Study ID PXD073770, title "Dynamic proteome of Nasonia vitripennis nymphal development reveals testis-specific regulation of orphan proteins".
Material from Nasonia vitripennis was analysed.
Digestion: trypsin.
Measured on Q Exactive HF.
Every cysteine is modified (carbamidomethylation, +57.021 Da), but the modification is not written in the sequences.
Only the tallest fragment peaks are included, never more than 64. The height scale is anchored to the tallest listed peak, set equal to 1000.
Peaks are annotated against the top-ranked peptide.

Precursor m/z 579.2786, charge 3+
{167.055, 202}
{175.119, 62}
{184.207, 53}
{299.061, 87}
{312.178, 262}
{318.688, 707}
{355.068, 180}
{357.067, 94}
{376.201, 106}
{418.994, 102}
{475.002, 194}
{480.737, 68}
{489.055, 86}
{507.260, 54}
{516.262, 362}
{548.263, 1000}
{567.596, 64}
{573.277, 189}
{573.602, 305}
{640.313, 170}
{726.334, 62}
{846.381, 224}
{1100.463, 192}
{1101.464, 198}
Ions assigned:
mz,ion
175.119,y1 +R
318.688,y5++
376.201,y6++ +D
640.313,y11++
726.334,y13++ +GD
1100.463,b10
480.737,y8-NH3++
573.277,p-H2O+++
573.602,p-NH3+++
1101.464,b10 iso1
ID: QRGDSTNPEDARHPR (90%)
Modified residues: none; Formula: C68H110N28O26; Error: -0.4 ppm; Share of listed intensity explained: 41%; Backbone bonds with an ion: 5 of 14; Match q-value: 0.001; From protein: DAD domain-containing protein (A0A7M7M662); Position in protein: 1000-1014; Organism: Nasonia vitripennis; Residues whose order the peaks leave open: Q1-R2, G3-D4, S5-E9, A11-P14